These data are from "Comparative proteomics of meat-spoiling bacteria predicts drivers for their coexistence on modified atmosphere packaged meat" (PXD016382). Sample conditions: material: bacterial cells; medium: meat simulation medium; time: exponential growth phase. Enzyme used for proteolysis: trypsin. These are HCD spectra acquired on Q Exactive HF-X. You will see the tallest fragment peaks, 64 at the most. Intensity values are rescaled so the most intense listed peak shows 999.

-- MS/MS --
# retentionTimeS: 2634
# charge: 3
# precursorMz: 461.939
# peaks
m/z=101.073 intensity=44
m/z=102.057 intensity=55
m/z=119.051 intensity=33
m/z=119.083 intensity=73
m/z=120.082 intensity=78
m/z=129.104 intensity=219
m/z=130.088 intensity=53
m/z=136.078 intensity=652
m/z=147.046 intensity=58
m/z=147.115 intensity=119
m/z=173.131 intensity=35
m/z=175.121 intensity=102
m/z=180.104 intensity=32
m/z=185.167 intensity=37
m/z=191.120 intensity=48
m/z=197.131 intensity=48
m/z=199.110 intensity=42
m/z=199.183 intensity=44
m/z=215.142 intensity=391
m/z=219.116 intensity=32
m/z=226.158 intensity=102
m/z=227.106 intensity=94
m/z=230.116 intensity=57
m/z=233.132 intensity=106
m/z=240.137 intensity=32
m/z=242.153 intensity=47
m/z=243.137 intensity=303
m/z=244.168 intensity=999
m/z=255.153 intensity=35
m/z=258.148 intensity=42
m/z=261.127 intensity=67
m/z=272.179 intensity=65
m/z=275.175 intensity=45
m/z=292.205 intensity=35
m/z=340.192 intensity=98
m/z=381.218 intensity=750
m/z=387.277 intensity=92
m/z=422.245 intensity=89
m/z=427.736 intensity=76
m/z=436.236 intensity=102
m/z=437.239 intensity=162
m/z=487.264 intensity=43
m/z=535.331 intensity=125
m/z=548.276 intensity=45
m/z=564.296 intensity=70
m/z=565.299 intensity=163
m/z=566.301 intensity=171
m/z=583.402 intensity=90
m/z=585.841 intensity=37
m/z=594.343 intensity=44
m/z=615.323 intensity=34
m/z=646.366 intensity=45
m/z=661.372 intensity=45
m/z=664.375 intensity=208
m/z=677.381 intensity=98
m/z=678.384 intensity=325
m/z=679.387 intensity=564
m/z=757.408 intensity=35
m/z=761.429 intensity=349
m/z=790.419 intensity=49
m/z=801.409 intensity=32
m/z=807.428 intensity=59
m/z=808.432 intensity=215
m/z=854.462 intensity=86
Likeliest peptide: LSEKDIDPVIVR
Match probability: 90%
Share of listed intensity explained: 5%; Bonds covered: 3 of 11; Precursor neutral mass: 1382.795 Da; Stretches of unproven order: L1-D7, P8-V9, I10-V11
Fragment matches: y(1) (175.121) | y(3) (387.277) | y(5) (583.402) | y(5) 2+ (292.205) | b(7) (801.409) | a(2) (173.131) | E immonium (102.057)
Further peaks fit a co-eluting peptide: YPELFQK [z=2] - y(1) (147.115) | b(2) (261.127) | y(2) (275.175) | y(3) (422.245) | y(4) (535.331) | y(5) (664.375) | y(6) (761.429)